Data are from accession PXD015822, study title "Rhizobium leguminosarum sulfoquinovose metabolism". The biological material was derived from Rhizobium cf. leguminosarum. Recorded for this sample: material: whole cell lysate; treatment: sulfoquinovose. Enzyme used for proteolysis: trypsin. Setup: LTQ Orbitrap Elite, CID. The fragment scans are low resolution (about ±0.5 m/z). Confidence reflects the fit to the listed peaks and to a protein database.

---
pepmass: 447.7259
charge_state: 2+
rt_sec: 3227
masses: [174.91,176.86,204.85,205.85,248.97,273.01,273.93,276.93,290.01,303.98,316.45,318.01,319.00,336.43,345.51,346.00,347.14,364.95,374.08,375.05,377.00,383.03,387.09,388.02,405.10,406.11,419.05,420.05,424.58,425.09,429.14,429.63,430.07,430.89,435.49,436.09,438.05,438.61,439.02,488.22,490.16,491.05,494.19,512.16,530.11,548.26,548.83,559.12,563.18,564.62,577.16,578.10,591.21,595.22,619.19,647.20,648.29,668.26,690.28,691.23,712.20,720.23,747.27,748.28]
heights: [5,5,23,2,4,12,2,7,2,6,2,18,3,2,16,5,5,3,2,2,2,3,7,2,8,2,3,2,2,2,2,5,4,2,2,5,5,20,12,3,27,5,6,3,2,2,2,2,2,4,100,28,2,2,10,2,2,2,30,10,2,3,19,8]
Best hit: FGISWER
Match confidence: confident
Also possible: none found
Modifications: none; Calculated monoisotopic mass: 893.4396 Da; Precursor mass error: -2.6 ppm; Observed mass: 893.437 Da; Order not fixed by the main ion series: none
Fragment ions: 204.85 is b2; 290.01 is a3; 303.98 is y2; 318.01 is b3; 345.51 is y5^2; 387.09 is b4-18; 388.02 is b4-18 M+1; 405.10 is b4; 406.11 is b4 M+1; 438.61 is precursor-18^2; 490.16 is y3; 491.05 is y3 M+1; 577.16 is y4; 578.10 is y4 M+1; 591.21 is b5; 690.28 is y5; 691.23 is y5 M+1; 720.23 is b6; 747.27 is y6; 748.28 is y6 M+1